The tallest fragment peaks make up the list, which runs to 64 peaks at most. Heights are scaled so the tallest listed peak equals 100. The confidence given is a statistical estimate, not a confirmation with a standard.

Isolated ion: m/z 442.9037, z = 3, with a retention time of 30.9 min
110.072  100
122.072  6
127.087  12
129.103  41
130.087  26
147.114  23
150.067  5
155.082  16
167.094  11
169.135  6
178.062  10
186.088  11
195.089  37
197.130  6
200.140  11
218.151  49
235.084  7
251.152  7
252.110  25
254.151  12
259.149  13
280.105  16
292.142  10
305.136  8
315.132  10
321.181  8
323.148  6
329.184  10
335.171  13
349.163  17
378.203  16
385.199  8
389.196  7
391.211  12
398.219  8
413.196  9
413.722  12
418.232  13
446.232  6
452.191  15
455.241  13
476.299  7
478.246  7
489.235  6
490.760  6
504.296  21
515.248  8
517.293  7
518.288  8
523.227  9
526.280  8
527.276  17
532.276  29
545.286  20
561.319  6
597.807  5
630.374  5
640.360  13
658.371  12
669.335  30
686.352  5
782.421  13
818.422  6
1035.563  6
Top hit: PGHGPVIHNAEAK
Conf.: confident
Modified residues: none
Chemical formula: C58H91N19O17
Precursor error: +3.9 ppm
Explained intensity: 78%
From protein: Endoribonuclease LACTB2 (LACTB2, Q53H82)
Protein's organism: Homo sapiens
Observed mass: 1325.689 Da
Fragment matches: 110.072: Imm-H; 218.151: y2; 129.103: y1-H2O; 195.089: int. GH; 669.335: y6; 532.276: y5; 130.087: y1-NH3; 252.110: int. HN; 147.114: y1; 545.286: b6; 527.276: b6-H2O; 349.163: b4; 155.082: b2; 452.191: int. HNAE; 455.241: b9++; 782.421: y7; 418.232: y4; 640.360: b7-H2O; 335.171: y6++; 391.211: int. HGPV; 127.087: a2; 658.371: b7; 254.151: int. GPV; 186.088: int. NA; 200.140: y2-H2O; 167.094: int. GH-CO; 292.142: b3; 329.184: y3-H2O; 315.132: int. NAE; 518.288: y10++; 398.219: b8++; 515.248: y5-NH3; 251.152: int. IH; 517.293: a6; 169.135: int. PV-CO; 490.760: b10++; 561.319: int. PVIHN; 197.130: int. PV; 323.148: int. HNA; 1035.563: y10; 446.232: b9-H2O++; 630.374: a7

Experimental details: The sample comes from Homo sapiens. Fragmentation was done with HCD.